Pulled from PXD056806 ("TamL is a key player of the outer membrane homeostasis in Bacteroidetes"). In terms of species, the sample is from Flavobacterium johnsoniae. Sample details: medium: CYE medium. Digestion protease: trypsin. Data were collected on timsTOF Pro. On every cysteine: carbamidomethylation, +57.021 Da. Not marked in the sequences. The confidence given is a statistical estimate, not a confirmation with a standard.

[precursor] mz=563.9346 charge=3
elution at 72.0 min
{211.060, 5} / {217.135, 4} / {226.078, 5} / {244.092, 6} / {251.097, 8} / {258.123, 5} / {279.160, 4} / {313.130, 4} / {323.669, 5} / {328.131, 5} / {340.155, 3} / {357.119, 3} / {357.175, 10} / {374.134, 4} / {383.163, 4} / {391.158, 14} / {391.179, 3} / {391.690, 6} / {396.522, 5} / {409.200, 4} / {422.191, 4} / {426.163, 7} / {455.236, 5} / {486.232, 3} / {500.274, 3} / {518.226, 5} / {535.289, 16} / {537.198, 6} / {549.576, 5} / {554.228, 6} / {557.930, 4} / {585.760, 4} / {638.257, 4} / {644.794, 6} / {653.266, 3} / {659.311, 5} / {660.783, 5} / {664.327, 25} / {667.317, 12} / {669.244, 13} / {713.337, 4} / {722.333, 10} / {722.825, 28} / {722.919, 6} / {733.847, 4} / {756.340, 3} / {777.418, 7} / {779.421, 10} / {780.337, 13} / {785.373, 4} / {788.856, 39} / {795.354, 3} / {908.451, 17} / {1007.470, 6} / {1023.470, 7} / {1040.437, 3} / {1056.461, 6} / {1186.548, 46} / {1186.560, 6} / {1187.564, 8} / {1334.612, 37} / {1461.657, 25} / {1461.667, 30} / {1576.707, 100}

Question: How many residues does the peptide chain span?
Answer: 13 residues long.

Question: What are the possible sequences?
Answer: IDQFYDMIEKEMK
Estimated confidence: 0.99
Next best: none

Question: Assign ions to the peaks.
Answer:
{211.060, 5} ? / {217.135, 4} ? / {226.078, 5} ? / {244.092, 6} internal-DQ / {251.097, 8} ? / {258.123, 5} ? / {279.160, 4} ? / {313.130, 4} ? / {323.669, 5} y(5)-H2O++ / {328.131, 5} ? / {340.155, 3} b(3)-NH3 / {357.119, 3} ? / {357.175, 10} b(3) / {374.134, 4} ? / {383.163, 4} ? / {391.158, 14} internal-DQF / {391.179, 3} ? / {391.690, 6} ? / {396.522, 5} ? / {409.200, 4} ? / {422.191, 4} ? / {426.163, 7} internal-FYD / {455.236, 5} ? / {486.232, 3} b(4)-H2O / {500.274, 3} ? / {518.226, 5} internal-EKEM / {535.289, 16} y(4) / {537.198, 6} ? / {549.576, 5} ? / {554.228, 6} ? / {557.930, 4} parent-H2O+++ / {585.760, 4} ? / {638.257, 4} ? / {644.794, 6} ? / {653.266, 3} ? / {659.311, 5} ? / {660.783, 5} ? / {664.327, 25} y(5) / {667.317, 12} b(5) / {669.244, 13} ? / {713.337, 4} ? / {722.333, 10} y(11)-H2O++ / {722.825, 28} y(11)-NH3++ / {722.919, 6} ? / {733.847, 4} ? / {756.340, 3} ? / {777.418, 7} y(6) / {779.421, 10} ? / {780.337, 13} y(12)-NH3++ / {785.373, 4} ? / {788.856, 39} y(12)++ / {795.354, 3} ? / {908.451, 17} y(7) / {1007.470, 6} ? / {1023.470, 7} y(8) / {1040.437, 3} ? / {1056.461, 6} ? / {1186.548, 46} y(9) / {1186.560, 6} ? / {1187.564, 8} ? / {1334.612, 37} ? / {1461.657, 25} ? / {1461.667, 30} y(11) / {1576.707, 100} y(12)

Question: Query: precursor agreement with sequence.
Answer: That is an error of +1.8 ppm, since the calculated m/z is 563.9336.

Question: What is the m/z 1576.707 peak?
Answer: The m/z 1576.707 peak is y(12), meaning the last 12 residues (DQFYDMIEKEMK), charge 1+.

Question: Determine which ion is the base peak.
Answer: m/z 1576.707 is due to y(12), that is, the last 12 residues (DQFYDMIEKEMK), charge 1+.

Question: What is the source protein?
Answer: Chemotaxis protein MotB (SAMN05444388_11065, A0A1M5SNU0), residues 261 to 273 (shared; other genes: 1).